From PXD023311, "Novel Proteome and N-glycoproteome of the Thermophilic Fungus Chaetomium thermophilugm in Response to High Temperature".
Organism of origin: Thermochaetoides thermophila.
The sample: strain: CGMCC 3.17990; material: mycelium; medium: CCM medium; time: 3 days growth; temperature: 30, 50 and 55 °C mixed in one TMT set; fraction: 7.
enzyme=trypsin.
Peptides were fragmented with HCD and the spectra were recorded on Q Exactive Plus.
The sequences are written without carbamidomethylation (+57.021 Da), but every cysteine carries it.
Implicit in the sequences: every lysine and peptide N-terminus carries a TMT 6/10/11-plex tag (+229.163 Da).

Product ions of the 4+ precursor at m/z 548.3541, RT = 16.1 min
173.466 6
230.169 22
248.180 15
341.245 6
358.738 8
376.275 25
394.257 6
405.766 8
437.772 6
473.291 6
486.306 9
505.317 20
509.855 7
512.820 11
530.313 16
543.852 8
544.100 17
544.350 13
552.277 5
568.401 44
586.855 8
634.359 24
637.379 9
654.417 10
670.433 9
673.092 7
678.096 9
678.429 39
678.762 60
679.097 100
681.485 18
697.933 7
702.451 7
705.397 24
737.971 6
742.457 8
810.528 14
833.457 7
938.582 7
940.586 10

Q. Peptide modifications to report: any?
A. No modifications to list.

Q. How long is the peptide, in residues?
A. 12 residues.

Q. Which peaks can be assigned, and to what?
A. 230.17 -> tag ion, 358.74 -> b2++, 376.28 -> y1+, 394.26 -> b3++, 437.77 -> b4++, 473.29 -> b5++, 509.86 -> y5++, 530.31 -> b6++, 543.85 -> parent-H2O++++, 544.10 -> parent-NH3++++, 544.35 -> parent-NH3++++ isotope, 586.86 -> b7++, 637.38 -> b8++, 702.45 -> y9++, 737.97 -> y10++

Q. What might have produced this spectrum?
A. KEASANLTALKK, 99%

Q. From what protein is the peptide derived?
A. Nuclear segregation protein (Bfr1)-like protein (CTHT_0030150, G0S3P7, Chaetomium thermophilum), residues 219 to 230.

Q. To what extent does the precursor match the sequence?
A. We calculate m/z 548.3552, so the error is -2.1 ppm.

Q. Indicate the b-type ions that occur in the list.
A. b2, b3, b4, b5, b6, b7 and b8.

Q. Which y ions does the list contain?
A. y1, y5, y9 and y10.